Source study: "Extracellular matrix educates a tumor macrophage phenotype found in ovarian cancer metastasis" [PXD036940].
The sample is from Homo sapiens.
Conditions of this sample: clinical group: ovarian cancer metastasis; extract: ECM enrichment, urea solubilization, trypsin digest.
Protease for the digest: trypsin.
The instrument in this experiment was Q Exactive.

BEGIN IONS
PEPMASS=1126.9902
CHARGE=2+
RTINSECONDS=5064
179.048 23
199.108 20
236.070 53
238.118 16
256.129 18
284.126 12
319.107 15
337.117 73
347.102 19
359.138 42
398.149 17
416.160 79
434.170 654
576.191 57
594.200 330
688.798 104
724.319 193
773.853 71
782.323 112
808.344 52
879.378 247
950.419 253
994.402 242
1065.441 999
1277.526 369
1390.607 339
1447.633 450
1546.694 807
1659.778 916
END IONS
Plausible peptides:
* APDAGGC[Carbamidomethyl]LHADPDLGVLC[Carbamidomethyl]PTGC[Carbamidomethyl] | 99%
Mods: carbamidomethylation on C7, carbamidomethylation on C18 and carbamidomethylation on C22 | Monoisotopic mass: 2251.9660 Da | Error: -0.1 ppm | Backbone bonds with an ion: 13 of 21 | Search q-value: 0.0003 | Protein match: Fibrinogen beta chain (FGB, P02675) | Protein positions: 89-110 | Species: Homo sapiens | Residues the ladder does not order: A1-D3, A4-H9, P12-D13
What each peak is: 1065.441 = b11, 1659.778 = b17, 1546.694 = b16, 434.170 = y4, 1447.633 = b15, 1277.526 = b13, 1390.607 = b14, 594.200 = y5, 950.419 = b10, 879.378 = b9, 724.319 = b15^2+, 416.160 = y4-18, 337.117 = y3, 773.853 = b16^2+, 576.191 = y5-18, 236.070 = y2, 359.138 = internal C[Carbamidomethyl]PT, 179.048 = y1, 199.108 = internal PT, 256.129 = a3, 319.107 = y3-18, 284.126 = b3